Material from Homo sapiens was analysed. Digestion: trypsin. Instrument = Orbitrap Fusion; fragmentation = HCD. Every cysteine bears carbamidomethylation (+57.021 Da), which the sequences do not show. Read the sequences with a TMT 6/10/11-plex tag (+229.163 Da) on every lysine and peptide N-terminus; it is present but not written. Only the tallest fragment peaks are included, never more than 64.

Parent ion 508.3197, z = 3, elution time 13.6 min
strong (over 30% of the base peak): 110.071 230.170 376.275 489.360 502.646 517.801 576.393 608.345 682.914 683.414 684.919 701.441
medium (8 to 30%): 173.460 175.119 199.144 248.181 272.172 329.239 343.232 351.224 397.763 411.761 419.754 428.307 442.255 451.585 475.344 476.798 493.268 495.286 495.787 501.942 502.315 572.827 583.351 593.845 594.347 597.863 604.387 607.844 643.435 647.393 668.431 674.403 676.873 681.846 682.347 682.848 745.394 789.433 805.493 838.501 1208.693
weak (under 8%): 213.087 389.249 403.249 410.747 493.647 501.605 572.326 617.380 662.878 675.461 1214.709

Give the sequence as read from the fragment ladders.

The neutral mass calculated from the precursor m/z 508.3197 and charge 3+ is 1521.937 Da.

y ions, from the C-terminus, starting at water plus a proton (19.018):
y1 376.275: +357.257 = K(+229.16)
y2 489.360: +113.085 = L/I
y3 604.387: +115.027 = D
y4 701.441: +97.054 = P
y5 838.501: +137.060 = H
From: last y ion; to: whole peptide (MH+); difference: 684.44 = a stretch that the mass alone does not identify

b ions, from the N-terminus, starting at a proton (1.007):
b1 329.239: +328.232 = V with the terminal +229.16
b2 428.307: +99.068 = V

Across the two ladders, b 428.307 to the complement of y 838.501: 257.14 = maybe R + T; order not shown

These steps get as far as VV<257.14>HPDLK, leaving the gaps open. Each L may be isoleucine.

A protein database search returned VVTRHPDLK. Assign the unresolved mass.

257.14 Da is TR, whose residues add up to 257.149.
The peptide's calculated mass is 1521.940 Da.

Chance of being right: 99%
Ions assigned: 110.071 Imm-H, 230.170 tag ion, 329.239 b1, 343.232 b4^2, 351.224 y4^2, 376.275 y1, 403.249 b5-NH3^2, 410.747 y5-H2O^2, 411.761 b5^2, 419.754 y5^2, 428.307 b2, 489.360 y2, 502.315 precursor-H2O^3, 502.646 precursor-NH3^3, 517.801 b7^2, 597.863 y8^2, 604.387 y3, 668.431 b4-NH3, 701.441 y4, 805.493 b5-NH3, 838.501 y5